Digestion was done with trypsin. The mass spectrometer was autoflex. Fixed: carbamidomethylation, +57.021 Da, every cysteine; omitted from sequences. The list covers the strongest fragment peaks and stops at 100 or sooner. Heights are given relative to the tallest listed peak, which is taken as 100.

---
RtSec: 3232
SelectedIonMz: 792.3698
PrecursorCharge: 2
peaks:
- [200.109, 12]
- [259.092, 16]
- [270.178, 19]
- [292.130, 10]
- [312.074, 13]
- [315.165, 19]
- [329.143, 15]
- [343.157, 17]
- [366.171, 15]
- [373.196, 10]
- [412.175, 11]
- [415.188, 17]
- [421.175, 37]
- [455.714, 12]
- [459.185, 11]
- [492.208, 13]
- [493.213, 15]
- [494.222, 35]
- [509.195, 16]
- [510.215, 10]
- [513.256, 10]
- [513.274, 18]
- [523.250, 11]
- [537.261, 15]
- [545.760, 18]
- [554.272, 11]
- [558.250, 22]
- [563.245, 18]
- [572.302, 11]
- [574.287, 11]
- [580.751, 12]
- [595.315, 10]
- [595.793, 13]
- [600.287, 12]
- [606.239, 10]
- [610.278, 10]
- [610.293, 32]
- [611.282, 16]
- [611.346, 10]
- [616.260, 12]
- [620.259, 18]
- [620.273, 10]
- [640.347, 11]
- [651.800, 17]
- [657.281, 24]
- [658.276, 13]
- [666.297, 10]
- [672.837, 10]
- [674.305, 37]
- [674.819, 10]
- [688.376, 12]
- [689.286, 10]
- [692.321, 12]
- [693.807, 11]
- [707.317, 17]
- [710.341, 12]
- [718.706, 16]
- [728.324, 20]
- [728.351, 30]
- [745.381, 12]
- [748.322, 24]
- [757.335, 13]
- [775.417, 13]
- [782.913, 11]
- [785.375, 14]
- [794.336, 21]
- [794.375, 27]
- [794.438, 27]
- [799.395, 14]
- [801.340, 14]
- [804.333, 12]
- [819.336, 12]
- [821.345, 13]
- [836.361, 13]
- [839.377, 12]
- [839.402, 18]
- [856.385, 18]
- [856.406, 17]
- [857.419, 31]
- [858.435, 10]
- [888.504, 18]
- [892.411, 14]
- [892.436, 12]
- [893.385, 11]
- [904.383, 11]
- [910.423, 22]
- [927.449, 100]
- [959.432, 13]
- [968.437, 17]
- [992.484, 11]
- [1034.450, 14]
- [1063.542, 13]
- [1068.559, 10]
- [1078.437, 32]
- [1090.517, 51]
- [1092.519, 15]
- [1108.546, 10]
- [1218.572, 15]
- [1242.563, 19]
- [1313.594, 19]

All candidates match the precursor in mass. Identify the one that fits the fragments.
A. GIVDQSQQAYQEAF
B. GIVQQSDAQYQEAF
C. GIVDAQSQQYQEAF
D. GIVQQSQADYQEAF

GIVDQSQQAYQEAF, labeled A. Matched b and y ions by option: 13 for A, 10 for B, 8 for C and 7 for D.

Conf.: high, 99%
Peaks accounted for: b9 = 927.449, b10 = 1090.517, y4 = 494.222, b7 = 728.351, y5 = 657.281, b9-NH3 = 910.423, y6 = 728.324, b3 = 270.178, b5 = 513.274, y7 = 856.385, b8 = 856.406, internal SQQA = 415.188, internal VDQ = 343.157, b11 = 1218.572, y3 = 366.171, internal QEA = 329.143, internal AYQE = 492.208, b8-NH3 = 839.377, b7-H2O = 710.341, b6 = 600.287, a6 = 572.302